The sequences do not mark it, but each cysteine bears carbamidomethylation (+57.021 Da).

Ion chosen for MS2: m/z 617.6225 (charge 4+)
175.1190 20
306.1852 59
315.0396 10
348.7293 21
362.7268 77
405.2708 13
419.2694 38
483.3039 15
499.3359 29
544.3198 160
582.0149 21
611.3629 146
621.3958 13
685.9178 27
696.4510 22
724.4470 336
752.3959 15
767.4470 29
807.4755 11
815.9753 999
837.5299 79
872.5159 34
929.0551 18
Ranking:
#1 NRVLQIIPYEFNRVIIPVKR (very likely)
PTMs: none | Chemical formula: C115H191N33O27 | Monoisotopic mass: 2466.4587 Da | Precursor error: +0.9 ppm | Matched intensity: 97% | Protein match: Receptor-type tyrosine-protein phosphatase alpha (PTPRA, P18433)
Peak annotations:
  815.9753 y13 2+
  724.4470 b6
  544.3198 y13 3+
  611.3629 b5
  837.5299 b7
  362.7268 b6 2+
  306.1852 b5 2+
  419.2694 b7 2+
  872.5159 y14 2+
  767.4470 y12 2+
  499.3359 y4
  685.9178 y11 2+
  696.4510 a6
  582.0149 y14 3+
  175.1190 y1
  929.0551 y15 2+
  483.3039 b4
  621.3958 y10 2+

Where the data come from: The material is from Homo sapiens. The proteins underwent trypsin digestion. Acquired with HCD fragmentation.